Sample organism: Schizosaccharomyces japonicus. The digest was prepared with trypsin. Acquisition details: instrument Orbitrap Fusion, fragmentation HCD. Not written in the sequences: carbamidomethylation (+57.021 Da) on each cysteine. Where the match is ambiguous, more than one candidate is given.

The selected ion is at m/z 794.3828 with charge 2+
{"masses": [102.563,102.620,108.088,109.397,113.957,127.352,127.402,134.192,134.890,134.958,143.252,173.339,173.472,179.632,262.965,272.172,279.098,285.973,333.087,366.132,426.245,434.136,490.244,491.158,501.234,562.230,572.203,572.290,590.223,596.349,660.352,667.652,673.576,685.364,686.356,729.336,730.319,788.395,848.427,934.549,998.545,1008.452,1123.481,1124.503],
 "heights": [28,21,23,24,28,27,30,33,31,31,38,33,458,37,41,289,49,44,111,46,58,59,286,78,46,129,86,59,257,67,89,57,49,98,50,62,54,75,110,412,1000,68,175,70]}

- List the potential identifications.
  CGDTGVPLQGIPAM[Oxidation]R
Probability correct: 0.99
Other contenders: none in contention

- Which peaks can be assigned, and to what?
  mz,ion
333.087,b3
426.245,y4-CH4SO
434.136,b4
490.244,y4
491.158,b5
562.230,a6
590.223,b6
596.349,y6-CH4SO
660.352,y6
934.549,y9-CH4SO
998.545,y9

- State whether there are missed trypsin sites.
  No site was missed.